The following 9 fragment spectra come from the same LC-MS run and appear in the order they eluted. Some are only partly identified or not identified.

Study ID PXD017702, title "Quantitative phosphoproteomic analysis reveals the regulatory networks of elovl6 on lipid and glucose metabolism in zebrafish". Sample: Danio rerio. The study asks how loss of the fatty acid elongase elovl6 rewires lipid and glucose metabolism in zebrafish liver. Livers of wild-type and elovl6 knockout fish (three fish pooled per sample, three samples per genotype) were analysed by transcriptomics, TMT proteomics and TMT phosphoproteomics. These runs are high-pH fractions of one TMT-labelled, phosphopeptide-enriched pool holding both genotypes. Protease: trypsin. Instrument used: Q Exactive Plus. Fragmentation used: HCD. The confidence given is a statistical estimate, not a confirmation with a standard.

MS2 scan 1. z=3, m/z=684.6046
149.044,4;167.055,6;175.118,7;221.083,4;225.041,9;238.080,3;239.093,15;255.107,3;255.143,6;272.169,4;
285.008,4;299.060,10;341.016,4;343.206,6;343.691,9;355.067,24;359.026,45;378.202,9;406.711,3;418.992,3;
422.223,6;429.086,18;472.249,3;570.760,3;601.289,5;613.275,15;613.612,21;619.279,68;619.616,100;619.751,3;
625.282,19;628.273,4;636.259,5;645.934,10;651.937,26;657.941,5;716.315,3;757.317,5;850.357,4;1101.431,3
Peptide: (+229.16)-NARDS(+79.97)GSGS(+79.97)DDEEAPR [likely]; (+229.16)-NARDS(+79.97)GS(+79.97)GSDDEEAPR [long shot]
Matched peaks, assuming the first: y1 = 175.118, y2-NH3 = 255.143, y2 = 272.169, y3 = 343.206, b4^2 = 343.691, b5-H3PO4^2 = 378.202, b6-H3PO4^2 = 406.711, y4 = 472.249, y5 = 601.289, b10-H3PO4^2 = 619.751, precursor-H3PO4^3 = 651.937, y6 = 716.315, y11-H3PO4 = 1101.431

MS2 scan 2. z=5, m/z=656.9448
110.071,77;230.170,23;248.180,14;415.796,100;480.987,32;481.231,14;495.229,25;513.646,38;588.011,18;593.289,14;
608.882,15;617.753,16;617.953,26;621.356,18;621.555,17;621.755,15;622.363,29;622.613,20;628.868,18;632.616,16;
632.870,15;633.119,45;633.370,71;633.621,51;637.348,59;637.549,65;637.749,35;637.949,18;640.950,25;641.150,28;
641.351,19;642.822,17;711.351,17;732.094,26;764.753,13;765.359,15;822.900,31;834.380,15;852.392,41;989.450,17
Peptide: (+229.16)-DSGEFSHPVVHPGS(+79.97)PK(+229.16)SS(+79.97)PK(+229.16)K(+229.16) [likely]; (+229.16)-DSGEFSHPVVHPGS(+79.97)PK(+229.16)S(+79.97)SPK(+229.16)K(+229.16) [long shot]
Matched peaks, assuming the first: imm. H = 110.071, whole tag = 230.170, y3^2 = 415.796, b7^2 = 495.229, y7^3 = 513.646, b9^2 = 593.289, precursor-H3PO4^5 = 637.348, precursor-H3PO4^5+i = 637.549, precursor-H3PO4^5+2i = 637.749, precursor-H3PO4^5+3i = 637.949, b10^2 = 642.822, b11^2 = 711.351, y14^3 = 764.753, b5 = 765.359, b14-H3PO4^2 = 822.900, b6-H2O = 834.380, b6 = 852.392, b7 = 989.450

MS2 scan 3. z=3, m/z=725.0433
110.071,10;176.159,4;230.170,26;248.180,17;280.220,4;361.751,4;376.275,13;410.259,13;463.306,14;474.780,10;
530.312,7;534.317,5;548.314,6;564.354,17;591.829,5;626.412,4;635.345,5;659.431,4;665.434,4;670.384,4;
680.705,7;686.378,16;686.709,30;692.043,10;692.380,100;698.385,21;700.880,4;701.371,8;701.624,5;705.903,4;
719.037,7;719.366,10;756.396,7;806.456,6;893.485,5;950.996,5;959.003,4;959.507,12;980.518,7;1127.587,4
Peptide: (+229.16)-K(+229.16)YS(+79.97)EFSSNQTSK(+229.16) [near certain]
Matched peaks: whole tag = 230.170, y1 = 376.275, b3-H3PO4^2 = 410.259, y2 = 463.306, b4-H3PO4^2 = 474.780, b5-H3PO4^2 = 548.314, y3 = 564.354, b6-H3PO4^2 = 591.829, b7-H3PO4^2 = 635.345, precursor-H3PO4^3 = 692.380, precursor-H2O^3 = 719.037, precursor-NH3^3 = 719.366, b9-H3PO4^2 = 756.396, y5 = 806.456, y6 = 893.485, y7 = 980.518, y8 = 1127.587

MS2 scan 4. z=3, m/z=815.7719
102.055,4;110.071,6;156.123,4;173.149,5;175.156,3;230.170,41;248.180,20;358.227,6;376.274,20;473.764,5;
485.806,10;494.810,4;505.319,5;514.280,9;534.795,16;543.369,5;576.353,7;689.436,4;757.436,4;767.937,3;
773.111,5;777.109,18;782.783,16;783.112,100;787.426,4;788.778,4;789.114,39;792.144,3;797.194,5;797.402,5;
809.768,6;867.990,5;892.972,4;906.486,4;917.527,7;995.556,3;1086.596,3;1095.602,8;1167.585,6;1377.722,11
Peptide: (+229.16)-QSS(+79.97)VK(+229.16)PISSSGC(+57.02)LAEK(+229.16) [toss-up]; (+229.16)-QS(+79.97)SVK(+229.16)PISSSGC(+57.02)LAEK(+229.16) [toss-up]
Matched peaks, assuming the first: imm. E = 102.055, whole tag = 230.170, b1 = 358.227, y1 = 376.274, b5-H3PO4^2 = 485.806, y2 = 505.319, b3-H3PO4 = 514.280, b5^2 = 534.795, y3 = 576.353, y4 = 689.436, precursor-H3PO4^3 = 783.112, precursor-H2O^3 = 809.768, y12^2 = 867.990, y6 = 906.486, y13^2 = 917.527, y15-H3PO4^2 = 995.556, y9 = 1167.585, y11 = 1377.722

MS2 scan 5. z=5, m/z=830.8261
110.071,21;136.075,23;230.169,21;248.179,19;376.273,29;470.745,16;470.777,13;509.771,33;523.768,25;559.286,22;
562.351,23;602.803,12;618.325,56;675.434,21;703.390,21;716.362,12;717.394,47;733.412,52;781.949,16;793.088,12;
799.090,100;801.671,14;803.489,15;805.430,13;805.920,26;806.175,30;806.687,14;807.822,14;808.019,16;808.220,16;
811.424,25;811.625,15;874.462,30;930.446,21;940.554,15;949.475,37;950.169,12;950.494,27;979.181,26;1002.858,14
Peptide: (+229.16)-SSVDVYS(+79.97)PASNLEQQQPPRPAEAAHQIHQLWK(+229.16) [very likely]
Matched peaks: imm. H = 110.071, imm. Y = 136.075, whole tag = 230.169, y1 = 376.273, y5^2 = 470.777, y2 = 562.351, b4 = 618.325, y3 = 675.434, y16^3 = 703.390, b5 = 717.394, y4 = 803.489, y20^3 = 874.462, y5 = 940.554, b7-H3PO4 = 949.475, y22^3 = 950.169, y23^3 = 979.181, y24^3 = 1002.858

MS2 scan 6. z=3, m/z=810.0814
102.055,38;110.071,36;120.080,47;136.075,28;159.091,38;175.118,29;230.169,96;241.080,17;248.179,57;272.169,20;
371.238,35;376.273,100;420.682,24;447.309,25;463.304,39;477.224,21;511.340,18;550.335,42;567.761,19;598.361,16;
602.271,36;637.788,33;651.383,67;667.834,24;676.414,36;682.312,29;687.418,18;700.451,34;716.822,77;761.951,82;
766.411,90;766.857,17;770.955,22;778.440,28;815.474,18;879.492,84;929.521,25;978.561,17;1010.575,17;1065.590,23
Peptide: (+229.16)-RSSMSLY(+79.97)SAASVIDTSSK(+229.16) [very likely]; (+229.16)-RSSMS(+79.97)LYSAASVIDTSSK(+229.16) [long shot]
Matched peaks, assuming the first: imm. Y = 136.075, whole tag = 230.169, y1 = 376.273, y2 = 463.304, y3 = 550.335, b7^2 = 567.761, b8-H2O^2 = 602.271, b9-H2O^2 = 637.788, y4 = 651.383, b10^2 = 682.312, b11-H2O^2 = 716.822, y5 = 766.411, y6 = 879.492, y7 = 978.561, y8 = 1065.590

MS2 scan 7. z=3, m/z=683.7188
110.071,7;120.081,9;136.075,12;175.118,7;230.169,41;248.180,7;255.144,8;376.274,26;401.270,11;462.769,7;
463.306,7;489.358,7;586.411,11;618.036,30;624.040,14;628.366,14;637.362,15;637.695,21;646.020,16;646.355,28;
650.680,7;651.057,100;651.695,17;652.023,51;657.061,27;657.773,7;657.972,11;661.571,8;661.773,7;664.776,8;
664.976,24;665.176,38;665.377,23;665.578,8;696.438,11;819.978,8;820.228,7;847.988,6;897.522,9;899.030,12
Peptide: (+229.16)-LLK(+229.16)S(+79.97)EEDLTPIPR [toss-up]
Matched peaks: y1 = 175.118, whole tag = 230.169, y2-NH3 = 255.144, b7-H3PO4^2 = 628.366, precursor-H3PO4^3 = 651.057, y6 = 696.438

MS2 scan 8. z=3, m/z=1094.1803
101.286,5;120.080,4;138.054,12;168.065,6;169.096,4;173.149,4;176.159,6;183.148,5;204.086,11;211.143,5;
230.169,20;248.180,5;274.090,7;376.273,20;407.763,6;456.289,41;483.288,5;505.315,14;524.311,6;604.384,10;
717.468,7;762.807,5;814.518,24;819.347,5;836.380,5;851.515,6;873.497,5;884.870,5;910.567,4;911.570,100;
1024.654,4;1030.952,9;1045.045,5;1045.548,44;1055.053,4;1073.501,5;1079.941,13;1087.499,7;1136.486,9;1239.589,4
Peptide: (+229.16)-SRS(+79.97)PS(+79.97)HEEYC(+57.02)IMFENLPPLVEK(+229.16) [long shot]; (+229.16)-S(+79.97)RS(+79.97)PSHEEYC(+57.02)IMFENLPPLVEK(+229.16) [long shot]; (+229.16)-SRS(+79.97)PSHEEY(+79.97)C(+57.02)IMFENLPPLVEK(+229.16) [long shot]; (+229.16)-S(+79.97)RSPS(+79.97)HEEYC(+57.02)IMFENLPPLVEK(+229.16) [long shot]
Matched peaks, assuming the first: imm. F = 120.080, LP-CO internal = 183.148, LP internal = 211.143, whole tag = 230.169, y1 = 376.273, y5^2 = 407.763, y6^2 = 456.289, y2 = 505.315, y3 = 604.384, y4 = 717.468, b10-H3PO4^2 = 762.807, y5 = 814.518, b11-H3PO4^2 = 819.347, b12-H3PO4^2 = 884.870, y6 = 911.570, y7 = 1024.654, b15-H3PO4^2 = 1079.941, b16-H3PO4^2 = 1136.486

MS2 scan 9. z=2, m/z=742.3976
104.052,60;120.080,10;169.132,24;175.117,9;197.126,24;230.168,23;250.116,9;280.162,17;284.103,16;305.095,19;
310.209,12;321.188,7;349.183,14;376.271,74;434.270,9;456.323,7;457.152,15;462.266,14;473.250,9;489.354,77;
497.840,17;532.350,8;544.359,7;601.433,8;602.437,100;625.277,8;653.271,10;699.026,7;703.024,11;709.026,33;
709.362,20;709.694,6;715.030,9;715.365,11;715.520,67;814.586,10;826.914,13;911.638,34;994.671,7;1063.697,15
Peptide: (+42.01)-MMST(+79.97)PVILLK(+229.16) [very likely]
Matched peaks: imm. M = 104.052, PV-CO internal = 169.132, PV internal = 197.126, whole tag = 230.168, b2 = 305.095, PVI internal = 310.209, y1 = 376.271, y6^2 = 456.323, y2 = 489.354, y7-H3PO4^2 = 497.840, y3 = 602.437, y4 = 715.520, y5 = 814.586, y6 = 911.638, y7-H3PO4 = 994.671